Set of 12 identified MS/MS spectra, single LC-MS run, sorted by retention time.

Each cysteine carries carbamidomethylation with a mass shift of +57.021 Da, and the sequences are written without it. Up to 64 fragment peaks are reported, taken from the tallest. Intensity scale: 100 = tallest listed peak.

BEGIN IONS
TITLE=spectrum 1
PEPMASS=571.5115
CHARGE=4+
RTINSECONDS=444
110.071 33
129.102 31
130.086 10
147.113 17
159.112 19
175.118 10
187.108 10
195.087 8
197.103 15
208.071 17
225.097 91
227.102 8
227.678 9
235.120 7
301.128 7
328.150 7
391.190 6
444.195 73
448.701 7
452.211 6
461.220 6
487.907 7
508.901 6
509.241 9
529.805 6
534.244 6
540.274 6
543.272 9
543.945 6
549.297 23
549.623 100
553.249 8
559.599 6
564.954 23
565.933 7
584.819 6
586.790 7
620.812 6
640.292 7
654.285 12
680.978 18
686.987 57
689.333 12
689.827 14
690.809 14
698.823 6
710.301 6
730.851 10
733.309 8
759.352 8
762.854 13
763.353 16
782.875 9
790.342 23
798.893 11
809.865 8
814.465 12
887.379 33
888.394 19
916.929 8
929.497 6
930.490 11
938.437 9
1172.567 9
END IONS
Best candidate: SHPETLTHTASPHPGGAEEGDR 90%
Molecular formula: C94H143N31O36; Calculated monoisotopic mass: 2282.0312 Da; Backbone bonds with an ion: 9 of 21; Taxon: Homo sapiens
Peak identities:
- 175.118: y1
- 733.309: y7
- 790.342: y8
- 887.379: y9
- 444.195: y9^2
- 640.292: y13^2
- 690.809: y14^2
- 809.865: y16^2
- 916.929: y18^2
- 686.987: y20^3
- 225.097: b2
- 452.211: b8^2
- 698.823: b13^2
- 689.827: b13-18^2
- 197.103: a2
- 227.102: int PE
- 235.120: int HP
- 328.150: int PET
- 110.071: imm. H

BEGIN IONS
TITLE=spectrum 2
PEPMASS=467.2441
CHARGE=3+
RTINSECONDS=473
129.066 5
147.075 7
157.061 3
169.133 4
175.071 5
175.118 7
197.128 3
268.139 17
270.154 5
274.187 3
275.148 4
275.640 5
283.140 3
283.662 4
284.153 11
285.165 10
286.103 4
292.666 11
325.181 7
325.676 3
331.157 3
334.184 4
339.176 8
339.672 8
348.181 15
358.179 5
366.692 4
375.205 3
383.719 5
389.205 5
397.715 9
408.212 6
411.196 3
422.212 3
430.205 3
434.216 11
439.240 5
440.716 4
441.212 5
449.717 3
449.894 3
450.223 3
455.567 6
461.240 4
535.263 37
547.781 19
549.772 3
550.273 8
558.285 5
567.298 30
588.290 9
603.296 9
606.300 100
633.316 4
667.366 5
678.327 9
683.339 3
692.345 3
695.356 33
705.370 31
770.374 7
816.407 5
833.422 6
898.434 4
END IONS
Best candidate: QRPGQQVATCVR 99%
Molecular formula: C56H98N22O18S; Calculated monoisotopic mass: 1398.7150 Da; Backbone bonds with an ion: 9 of 11; Taxon: Homo sapiens
Peak identities:
- 175.118: y1
- 274.187: y2
- 434.216: y3
- 535.263: y4
- 268.139: y4^2
- 606.300: y5
- 705.370: y6
- 833.422: y7
- 558.285: y10^2
- 285.165: b2
- 439.240: b4
- 567.298: b5
- 284.153: b5^2
- 695.356: b6
- 348.181: b6^2
- 397.715: b7^2
- 588.290: y5-18
- 816.407: y7-17
- 408.212: y7-18^2
- 549.772: y10-17^2
- 422.212: b4-17
- 550.273: b5-17
- 275.148: b5-18^2
- 275.640: b5-17^2
- 678.327: b6-17
- 339.176: b6-18^2
- 339.672: b6-17^2
- 389.205: b7-17^2
- 461.240: precursor-18^3
- 283.140: int PGQ
- 411.196: int PGQQ

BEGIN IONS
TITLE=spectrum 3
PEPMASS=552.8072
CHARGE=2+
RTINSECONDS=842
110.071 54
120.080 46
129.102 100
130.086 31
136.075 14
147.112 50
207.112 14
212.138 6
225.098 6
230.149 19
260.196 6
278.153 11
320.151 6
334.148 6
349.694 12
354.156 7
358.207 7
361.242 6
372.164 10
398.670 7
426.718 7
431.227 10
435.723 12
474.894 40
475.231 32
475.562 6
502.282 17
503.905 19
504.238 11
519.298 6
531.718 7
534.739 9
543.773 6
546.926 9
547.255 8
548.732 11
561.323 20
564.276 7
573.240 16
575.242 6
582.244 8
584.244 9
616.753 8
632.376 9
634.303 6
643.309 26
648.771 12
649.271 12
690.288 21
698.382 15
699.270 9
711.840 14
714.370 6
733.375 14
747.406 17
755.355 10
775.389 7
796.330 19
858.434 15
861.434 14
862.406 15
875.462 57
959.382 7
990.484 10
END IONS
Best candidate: TKQDIQIMK 99%
Molecular formula: C47H85N13O15S; Calculated monoisotopic mass: 1103.6009 Da; Backbone bonds with an ion: 8 of 8; Taxon: Homo sapiens
Peak identities:
- 147.112: y1
- 278.153: y2
- 519.298: y4
- 632.376: y5
- 747.406: y6
- 875.462: y7
- 502.282: y8^2
- 230.149: b2
- 358.207: b3
- 714.370: b6
- 129.102: y1-18
- 130.086: y1-17
- 858.434: y7-17
- 212.138: b2-18

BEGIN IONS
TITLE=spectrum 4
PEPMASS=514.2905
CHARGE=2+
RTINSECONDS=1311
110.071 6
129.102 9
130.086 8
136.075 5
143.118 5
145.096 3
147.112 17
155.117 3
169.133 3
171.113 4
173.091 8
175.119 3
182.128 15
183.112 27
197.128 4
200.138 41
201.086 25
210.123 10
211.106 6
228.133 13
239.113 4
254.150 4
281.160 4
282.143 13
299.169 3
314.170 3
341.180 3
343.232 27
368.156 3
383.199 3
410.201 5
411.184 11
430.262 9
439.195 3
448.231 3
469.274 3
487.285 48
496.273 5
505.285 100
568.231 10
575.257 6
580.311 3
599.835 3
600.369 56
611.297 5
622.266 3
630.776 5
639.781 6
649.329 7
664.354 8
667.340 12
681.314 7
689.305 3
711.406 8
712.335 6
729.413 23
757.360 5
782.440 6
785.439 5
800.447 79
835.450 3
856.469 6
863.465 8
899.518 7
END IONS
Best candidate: QVAELGSPVK 99%
Molecular formula: C45H78N12O15; Calculated monoisotopic mass: 1026.5710 Da; Backbone bonds with an ion: 8 of 9; Taxon: Homo sapiens
Peak identities:
- 147.112: y1
- 343.232: y3
- 430.262: y4
- 487.285: y5
- 600.369: y6
- 729.413: y7
- 800.447: y8
- 899.518: y9
- 228.133: b2
- 299.169: b3
- 129.102: y1-18
- 130.086: y1-17
- 469.274: y5-18
- 711.406: y7-18
- 782.440: y8-18
- 210.123: b2-18
- 211.106: b2-17
- 281.160: b3-18
- 282.143: b3-17
- 410.201: b4-18
- 411.184: b4-17
- 580.311: b6-18
- 667.340: b7-18
- 863.465: b9-18
- 200.138: a2
- 505.285: precursor-18^2
- 143.118: int VA-28
- 169.133: int PV-28
- 171.113: int VA
- 173.091: int AE-28
- 197.128: int PV
- 201.086: int AE
- 314.170: int AEL
- 341.180: int GSPV
Further peaks fit a co-eluting peptide: THEAEIVEGENHTYCIR, charge 4, m/z 515.24; its peaks: y1 175.119, b2 239.113, b3 368.156, b4 439.195, y3 448.231, b5 568.231, y4 611.297, b6 681.314

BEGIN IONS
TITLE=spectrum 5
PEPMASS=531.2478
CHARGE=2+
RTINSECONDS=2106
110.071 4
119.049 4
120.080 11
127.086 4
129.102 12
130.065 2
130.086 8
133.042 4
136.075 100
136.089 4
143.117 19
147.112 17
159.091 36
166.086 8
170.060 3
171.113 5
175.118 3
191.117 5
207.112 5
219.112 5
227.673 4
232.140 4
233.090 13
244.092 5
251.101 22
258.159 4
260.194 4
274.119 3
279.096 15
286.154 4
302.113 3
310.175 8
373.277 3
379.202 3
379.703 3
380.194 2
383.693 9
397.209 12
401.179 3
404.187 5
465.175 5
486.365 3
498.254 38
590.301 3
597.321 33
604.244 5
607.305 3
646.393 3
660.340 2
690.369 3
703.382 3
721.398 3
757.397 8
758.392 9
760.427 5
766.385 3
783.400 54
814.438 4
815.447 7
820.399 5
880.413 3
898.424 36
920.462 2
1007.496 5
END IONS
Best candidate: YDWVTSYK 99%
Molecular formula: C51H68N10O15; Calculated monoisotopic mass: 1060.4866 Da; Backbone bonds with an ion: 7 of 7; Taxon: Homo sapiens
Peak identities:
- 147.112: y1
- 310.175: y2
- 397.209: y3
- 498.254: y4
- 597.321: y5
- 783.400: y6
- 898.424: y7
- 279.096: b2
- 465.175: b3
- 129.102: y1-18
- 130.086: y1-17
- 383.693: y6-17^2
- 880.413: y7-18
- 251.101: a2
- 258.159: int WV-28
- 274.119: int DW-28
- 286.154: int WV
- 302.113: int DW
- 401.179: int DWV
- 136.075: imm. Y
- 159.091: imm. W

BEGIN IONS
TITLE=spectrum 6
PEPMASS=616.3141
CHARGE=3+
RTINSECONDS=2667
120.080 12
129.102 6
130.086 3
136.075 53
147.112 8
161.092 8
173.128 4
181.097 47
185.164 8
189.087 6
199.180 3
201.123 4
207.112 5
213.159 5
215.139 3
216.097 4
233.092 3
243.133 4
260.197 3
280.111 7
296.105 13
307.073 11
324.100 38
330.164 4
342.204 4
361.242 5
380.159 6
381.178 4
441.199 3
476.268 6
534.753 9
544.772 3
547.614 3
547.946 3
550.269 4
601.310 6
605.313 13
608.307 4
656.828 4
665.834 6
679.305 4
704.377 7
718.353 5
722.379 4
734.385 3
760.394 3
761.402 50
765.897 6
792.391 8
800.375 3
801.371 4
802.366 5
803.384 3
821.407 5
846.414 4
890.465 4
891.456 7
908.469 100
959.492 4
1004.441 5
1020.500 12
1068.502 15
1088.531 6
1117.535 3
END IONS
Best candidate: TSQSLEIELQSHLSM[+15.9949]K 90%
Molecular formula: C77H131N21O29S; Calculated monoisotopic mass: 1845.9142 Da; Backbone bonds with an ion: 11 of 15; Taxon: Homo sapiens
Peak identities:
- 147.112: y1
- 381.178: y3
- 718.353: y6
- 846.414: y7
- 959.492: y8
- 1088.531: y9
- 544.772: y9^2
- 601.310: y10^2
- 665.834: y11^2
- 722.379: y12^2
- 765.897: y13^2
- 189.087: b2
- 129.102: y1-18
- 130.086: y1-17
- 656.828: y11-18^2
- 821.407: y14-17^2
- 161.092: a2
Further peaks fit a co-eluting peptide: YCFGVEDTLK, charge 2, m/z 616.28; its peaks: y2 260.197, b2 324.100, y3 361.242, y4 476.268, y5 605.313, y6 704.377, y7 761.402, y8 908.469, y9 1068.502

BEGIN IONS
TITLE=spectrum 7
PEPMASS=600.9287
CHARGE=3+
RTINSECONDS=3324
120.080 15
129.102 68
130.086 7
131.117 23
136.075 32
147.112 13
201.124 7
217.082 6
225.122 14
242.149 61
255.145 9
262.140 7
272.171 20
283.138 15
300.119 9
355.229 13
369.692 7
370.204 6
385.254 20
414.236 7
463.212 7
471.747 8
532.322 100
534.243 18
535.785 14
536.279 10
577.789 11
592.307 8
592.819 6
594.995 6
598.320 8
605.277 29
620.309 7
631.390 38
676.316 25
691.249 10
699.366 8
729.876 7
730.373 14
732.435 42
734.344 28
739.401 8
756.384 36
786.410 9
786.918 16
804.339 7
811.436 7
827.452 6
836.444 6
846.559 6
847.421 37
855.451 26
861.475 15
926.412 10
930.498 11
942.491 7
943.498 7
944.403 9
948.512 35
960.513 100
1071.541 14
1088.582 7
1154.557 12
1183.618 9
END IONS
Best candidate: ECLCGALASYAAACAGR 90%
Molecular formula: C72H117N23O25S3; Calculated monoisotopic mass: 1799.7753 Da; Backbone bonds with an ion: 7 of 16; Taxon: Homo sapiens
Peak identities:
- 463.212: y4
- 534.243: y5
- 605.277: y6
- 676.316: y7
- 926.412: y9
- 691.249: b6
- 804.339: b7
- 944.403: b9-18
- 136.075: imm. Y

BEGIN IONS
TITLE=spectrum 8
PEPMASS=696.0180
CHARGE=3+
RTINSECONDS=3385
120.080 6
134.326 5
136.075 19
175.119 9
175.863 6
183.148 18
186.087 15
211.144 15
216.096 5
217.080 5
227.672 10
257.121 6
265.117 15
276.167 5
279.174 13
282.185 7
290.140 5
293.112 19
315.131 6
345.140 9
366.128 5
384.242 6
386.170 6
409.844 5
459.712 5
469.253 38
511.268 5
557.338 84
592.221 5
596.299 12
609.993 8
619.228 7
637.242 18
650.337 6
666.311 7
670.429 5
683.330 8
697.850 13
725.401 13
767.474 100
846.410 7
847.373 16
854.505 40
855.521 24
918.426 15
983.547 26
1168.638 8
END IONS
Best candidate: YESQEPLAGQESPLPLATR 99%
Molecular formula: C91H144N24O32; Calculated monoisotopic mass: 2085.0378 Da; Backbone bonds with an ion: 11 of 18; Taxon: Homo sapiens
Peak identities:
- 175.119: y1
- 276.167: y2
- 557.338: y5
- 279.174: y5^2
- 670.429: y6
- 767.474: y7
- 384.242: y7^2
- 854.505: y8
- 983.547: y9
- 1168.638: y11
- 725.401: y14^2
- 293.112: b2
- 637.242: b5
- 847.373: b7
- 918.426: b8
- 619.228: b5-18
- 265.117: a2
- 183.148: int PL-28
- 186.087: int GQ
- 211.144: int PL
- 216.096: int SQ
- 217.080: int ES
- 315.131: int GQE
- 345.140: int ESQ
- 596.299: int PLAGQE
- 136.075: imm. Y

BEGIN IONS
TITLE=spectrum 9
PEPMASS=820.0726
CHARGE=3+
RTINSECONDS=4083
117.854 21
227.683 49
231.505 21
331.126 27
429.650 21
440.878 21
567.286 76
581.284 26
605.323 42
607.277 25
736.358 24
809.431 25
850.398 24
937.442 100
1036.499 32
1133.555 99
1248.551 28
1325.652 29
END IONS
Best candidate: LPSVPTVDSVSQDPVSNMSITER 90%
Molecular formula: C103H172N28O39S; Calculated monoisotopic mass: 2457.2057 Da; Backbone bonds with an ion: 7 of 22; Taxon: Homo sapiens
Peak identities:
- 605.323: y5
- 736.358: y6
- 850.398: y7
- 937.442: y8
- 1036.499: y9
- 1133.555: y10
- 567.286: y10^2
- 809.431: b8
- 1325.652: b13
- 331.126: int SQD

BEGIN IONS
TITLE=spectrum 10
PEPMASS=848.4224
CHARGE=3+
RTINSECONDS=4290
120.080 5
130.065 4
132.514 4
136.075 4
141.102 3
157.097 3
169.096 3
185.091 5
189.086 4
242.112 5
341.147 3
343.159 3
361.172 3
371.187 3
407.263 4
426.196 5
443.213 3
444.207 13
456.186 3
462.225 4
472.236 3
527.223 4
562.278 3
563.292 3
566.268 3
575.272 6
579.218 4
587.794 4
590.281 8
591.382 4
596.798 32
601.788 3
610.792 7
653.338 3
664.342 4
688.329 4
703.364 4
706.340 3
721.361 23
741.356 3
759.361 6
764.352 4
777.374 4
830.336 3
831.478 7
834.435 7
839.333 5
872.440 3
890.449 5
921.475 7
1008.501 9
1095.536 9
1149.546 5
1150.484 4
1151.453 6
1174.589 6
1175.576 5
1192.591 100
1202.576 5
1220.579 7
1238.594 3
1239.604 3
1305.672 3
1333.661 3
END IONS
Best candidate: STATTPTATSFTAIPSSSLGTTWTR 99%
Molecular formula: C110H175N29O40; Calculated monoisotopic mass: 2542.2551 Da; Backbone bonds with an ion: 12 of 24; Taxon: Homo sapiens
Peak identities:
- 563.292: y4
- 664.342: y5
- 721.361: y6
- 834.435: y7
- 921.475: y8
- 1008.501: y9
- 1095.536: y10
- 1192.591: y11
- 596.798: y11^2
- 1305.672: y12
- 653.338: y12^2
- 189.086: b2
- 361.172: b4
- 462.225: b5
- 1238.594: b13
- 1174.589: y11-18
- 1175.576: y11-17
- 587.794: y11-18^2
- 242.112: b3-18
- 343.159: b4-18
- 444.207: b5-18
- 1149.546: b12-18
- 1220.579: b13-18
- 1333.661: b14-18
- 157.097: int PS-28
- 185.091: int PS
- 472.236: int PSSSL
- 120.080: imm. F
- 1239.604: b13 iso1

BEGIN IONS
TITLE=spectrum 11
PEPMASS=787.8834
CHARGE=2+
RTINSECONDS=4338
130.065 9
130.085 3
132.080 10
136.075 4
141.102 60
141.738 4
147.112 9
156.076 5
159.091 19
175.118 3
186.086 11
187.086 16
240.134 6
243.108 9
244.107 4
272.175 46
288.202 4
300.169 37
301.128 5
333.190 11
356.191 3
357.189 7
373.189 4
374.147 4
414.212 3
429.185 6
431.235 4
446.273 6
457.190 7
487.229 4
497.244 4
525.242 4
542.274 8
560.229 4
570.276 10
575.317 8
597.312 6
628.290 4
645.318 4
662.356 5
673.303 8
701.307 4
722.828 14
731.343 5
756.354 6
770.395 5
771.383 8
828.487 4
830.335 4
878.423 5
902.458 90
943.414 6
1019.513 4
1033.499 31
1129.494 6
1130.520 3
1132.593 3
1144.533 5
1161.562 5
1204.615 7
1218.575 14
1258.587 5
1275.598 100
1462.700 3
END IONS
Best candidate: LWGGQMPTEELWK 99%
Molecular formula: C73H107N17O20S; Calculated monoisotopic mass: 1573.7599 Da; Backbone bonds with an ion: 10 of 12; Taxon: Homo sapiens
Peak identities:
- 147.112: y1
- 333.190: y2
- 446.273: y3
- 575.317: y4
- 902.458: y7
- 1033.499: y8
- 1161.562: y9
- 1218.575: y10
- 1275.598: y11
- 731.343: y12^2
- 300.169: b2
- 357.189: b3
- 414.212: b4
- 542.274: b5
- 1129.494: b10
- 130.085: y1-17
- 1144.533: y9-17
- 722.828: y12-17^2
- 525.242: b5-17
- 272.175: a2
- 186.086: int GQ
- 243.108: int GGQ
- 244.107: int WG
- 301.128: int WGG
- 374.147: int GGQM
- 429.185: int WGGQ
- 457.190: int PTEE
- 570.276: int PTEEL
- 756.354: int PTEELW
- 159.091: imm. W
Further peaks fit a co-eluting peptide: MIQALELDPNLYR, charge 2, m/z 788.41; its peaks: y1 175.118, b3 373.189, y5 662.356, y8 1019.513, y9 1132.593

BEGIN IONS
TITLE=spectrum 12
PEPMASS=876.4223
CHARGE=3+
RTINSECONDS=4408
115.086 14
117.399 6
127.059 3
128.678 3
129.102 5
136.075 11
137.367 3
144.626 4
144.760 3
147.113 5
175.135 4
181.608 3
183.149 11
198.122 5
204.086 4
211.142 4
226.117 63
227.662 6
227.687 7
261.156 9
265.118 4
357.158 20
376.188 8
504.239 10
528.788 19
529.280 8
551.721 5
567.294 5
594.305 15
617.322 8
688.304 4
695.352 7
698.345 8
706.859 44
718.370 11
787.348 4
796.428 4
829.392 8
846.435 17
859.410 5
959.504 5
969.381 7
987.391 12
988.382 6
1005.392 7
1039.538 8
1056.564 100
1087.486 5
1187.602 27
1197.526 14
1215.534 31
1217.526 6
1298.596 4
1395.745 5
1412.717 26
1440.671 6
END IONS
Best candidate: YTYGQSSMSPLPQMPIQTLQDNK 90%
Molecular formula: C114H179N29O38S2; Calculated monoisotopic mass: 2626.2407 Da; Backbone bonds with an ion: 13 of 22; Taxon: Homo sapiens
Peak identities:
- 147.113: y1
- 261.156: y2
- 376.188: y3
- 504.239: y4
- 617.322: y5
- 718.370: y6
- 846.435: y7
- 959.504: y8
- 1056.564: y9
- 528.788: y9^2
- 1187.602: y10
- 594.305: y10^2
- 1412.717: y12
- 706.859: y12^2
- 265.118: b2
- 1005.392: b9
- 1215.534: b11
- 129.102: y1-18
- 829.392: y7-17
- 1039.538: y9-17
- 698.345: y12-17^2
- 987.391: b9-18
- 988.382: b9-17
- 1197.526: b11-18
- 183.149: int PL-28
- 198.122: int PQ-28
- 211.142: int PL
- 226.117: int PQ
- 357.158: int PQM
- 567.294: int PLPQM
- 695.352: int PQMPIQ
- 136.075: imm. Y

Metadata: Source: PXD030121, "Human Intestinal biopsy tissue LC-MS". Taxon: Homo sapiens. Sample conditions: material: colon biopsy tissue; clinical group: severe ulcerative colitis; treatment: none (no infliximab history). Cleavage enzyme: trypsin. These are HCD spectra acquired on Orbitrap Exploris 480.